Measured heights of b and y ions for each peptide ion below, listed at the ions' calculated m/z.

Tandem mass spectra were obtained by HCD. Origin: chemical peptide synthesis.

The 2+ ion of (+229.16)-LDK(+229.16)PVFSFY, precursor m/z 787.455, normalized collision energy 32
  182.081   0.04 y1
  329.150   0.13 y2
  343.254   0.12 b1
  416.182   0.02 y3
  456.800   0.07 b4²⁺
  458.281   0.72 b2
  506.334   0.55 b5²⁺
  563.250   0.02 y4
  579.868   0.73 b6²⁺
  623.384   1.00 b7²⁺
  696.918   0.53 b8²⁺
  759.371   0.07 y6
  815.539   0.17 b3
  1011.660   0.12 b5
  1116.629   0.47 y7
  1158.729   0.07 b6
  1231.656   0.14 y8
  1245.761   0.06 b7

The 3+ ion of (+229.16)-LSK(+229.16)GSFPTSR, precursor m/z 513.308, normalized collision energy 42
  175.119   1.00 y1
  230.629   0.02 y4²⁺
  262.151   0.15 y2
  343.254   0.30 b1
  363.199   0.04 y3
  394.276   0.09 b3²⁺
  422.786   0.18 b4²⁺
  430.286   0.11 b2
  460.251   0.36 y4
  466.302   0.91 b5²⁺
  539.837   0.97 b6²⁺
  554.819   0.08 y8²⁺
  588.363   0.03 b7²⁺
  598.335   0.36 y9²⁺
  607.320   0.08 y5
  638.887   0.11 b8²⁺
  682.403   0.18 b9²⁺
  694.352   0.05 y6
  751.373   0.16 y7
  787.544   0.01 b3
  1078.666   0.02 b6
  1195.663   0.02 y9

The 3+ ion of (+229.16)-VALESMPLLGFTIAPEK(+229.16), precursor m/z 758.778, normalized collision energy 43
  301.689   0.13 y3²⁺
  329.239   0.11 b1
  376.276   0.43 y1
  400.276   0.16 b2
  505.318   0.16 y2
  513.360   0.16 b3
  602.371   1.00 y3
  642.402   0.30 b4
  673.408   0.39 y4
  729.434   0.68 b5
  786.492   0.08 y5
  860.475   0.74 b6
  887.540   0.05 y6
  957.528   0.05 b7
  1070.612   0.19 b8
  1091.630   0.02 y8
  1183.696   0.03 b9
  1240.717   0.03 b10

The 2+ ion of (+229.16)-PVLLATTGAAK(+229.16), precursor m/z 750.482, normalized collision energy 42
  327.223   0.07 b1
  376.276   0.42 y1
  426.291   1.00 b2
  447.313   0.27 y2
  518.350   0.11 y3
  539.375   0.86 b3
  575.371   0.21 y4
  652.460   0.44 b4
  676.419   0.17 y5
  723.497   0.21 b5
  777.467   0.17 y6
  824.544   0.07 b6
  848.504   0.17 y7
  925.592   0.02 b7
  961.588   0.09 y8
  982.613   0.03 b8
  1053.651   0.03 b9
  1074.672   0.05 y9
  1124.688   0.01 b10
  1173.740   0.01 y10

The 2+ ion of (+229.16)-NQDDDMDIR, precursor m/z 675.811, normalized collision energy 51
  175.119   0.90 y1
  288.203   1.00 y2
  344.213   0.17 b1
  472.272   0.06 b2
  534.270   0.03 y4
  587.299   0.07 b3
  649.297   0.02 y5
  702.326   0.07 b4
  764.324   0.01 y6
  817.353   0.12 b5